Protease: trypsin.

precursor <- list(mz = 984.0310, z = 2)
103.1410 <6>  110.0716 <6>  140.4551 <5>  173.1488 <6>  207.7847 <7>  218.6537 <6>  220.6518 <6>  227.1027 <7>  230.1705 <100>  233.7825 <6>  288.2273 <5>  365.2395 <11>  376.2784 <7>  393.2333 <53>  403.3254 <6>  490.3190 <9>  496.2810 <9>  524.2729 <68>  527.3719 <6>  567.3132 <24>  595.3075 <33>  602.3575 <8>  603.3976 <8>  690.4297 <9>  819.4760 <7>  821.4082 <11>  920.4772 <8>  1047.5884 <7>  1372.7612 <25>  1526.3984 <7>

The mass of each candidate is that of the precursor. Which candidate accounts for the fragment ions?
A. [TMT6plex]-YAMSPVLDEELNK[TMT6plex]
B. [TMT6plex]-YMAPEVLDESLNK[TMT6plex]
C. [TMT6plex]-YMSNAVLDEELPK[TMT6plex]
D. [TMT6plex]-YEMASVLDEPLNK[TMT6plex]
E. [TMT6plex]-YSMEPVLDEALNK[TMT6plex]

B, namely [TMT6plex]-YMAPEVLDESLNK[TMT6plex]. The number of matched b and y ions is 6 for A, 12 for B, 3 for C, 4 for D and 4 for E.

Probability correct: 99%
Ion assignments: y1 +K[TMT6plex] = 376.2784, y2 +N = 490.3190, y3 +L = 603.3976, y4 +S = 690.4297, y5 +E = 819.4760, y7 +LD = 1047.5884, y10 +PEV = 1372.7612, b1 +[TMT6plex]-Y = 393.2333, b2 +M = 524.2729, b3 +A = 595.3075, b5 +PE = 821.4082, b6 +V = 920.4772, a1 = 365.2395, a2 = 496.2810, a3 = 567.3132, internal PE = 227.1027, whole tag = 230.1705